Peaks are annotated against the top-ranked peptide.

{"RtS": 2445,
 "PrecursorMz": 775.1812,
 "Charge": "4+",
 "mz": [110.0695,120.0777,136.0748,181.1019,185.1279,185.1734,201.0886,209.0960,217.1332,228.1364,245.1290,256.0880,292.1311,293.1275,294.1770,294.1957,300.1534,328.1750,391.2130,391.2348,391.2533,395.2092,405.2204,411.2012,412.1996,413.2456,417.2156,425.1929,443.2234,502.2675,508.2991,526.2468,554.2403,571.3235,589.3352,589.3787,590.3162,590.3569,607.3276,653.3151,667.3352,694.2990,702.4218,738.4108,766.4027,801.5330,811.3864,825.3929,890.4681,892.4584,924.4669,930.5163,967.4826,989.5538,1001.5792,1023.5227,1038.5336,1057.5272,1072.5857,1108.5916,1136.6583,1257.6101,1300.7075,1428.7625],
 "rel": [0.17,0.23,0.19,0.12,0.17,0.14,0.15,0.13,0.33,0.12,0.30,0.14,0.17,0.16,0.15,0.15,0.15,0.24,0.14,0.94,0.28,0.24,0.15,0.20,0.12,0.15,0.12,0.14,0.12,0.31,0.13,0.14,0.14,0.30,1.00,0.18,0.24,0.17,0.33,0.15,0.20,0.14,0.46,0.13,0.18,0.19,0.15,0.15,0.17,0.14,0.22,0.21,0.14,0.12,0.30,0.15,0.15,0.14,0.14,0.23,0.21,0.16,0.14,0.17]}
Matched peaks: [(110.0695, "imm(H)"), (136.0748, "imm(Y)"), (185.1279, "b2"), (228.1364, "VGA internal"), (292.1311, "GAY internal"), (294.1770, "y2"), (300.1534, "b3"), (391.2348, "y3"), (571.3235, "y5-H2O"), (589.3352, "y5"), (702.4218, "y6"), (890.4681, "b9"), (930.5163, "y8"), (1001.5792, "y9"), (1072.5857, "y10")]
Possible peptides:
1) IADSVGAYLVVDMAHISGLIAAEVIPTPFK - strong, 90%
PTMs: none
Precursor mass error: +12.5 ppm
Share of listed intensity explained: 35%
Precursor neutral mass: 3096.696 Da
Stretches of unproven order: I1-A2, S4-L9, V10-I20, E23-V24, P26-T27, F29-K30

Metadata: enzyme=trypsin.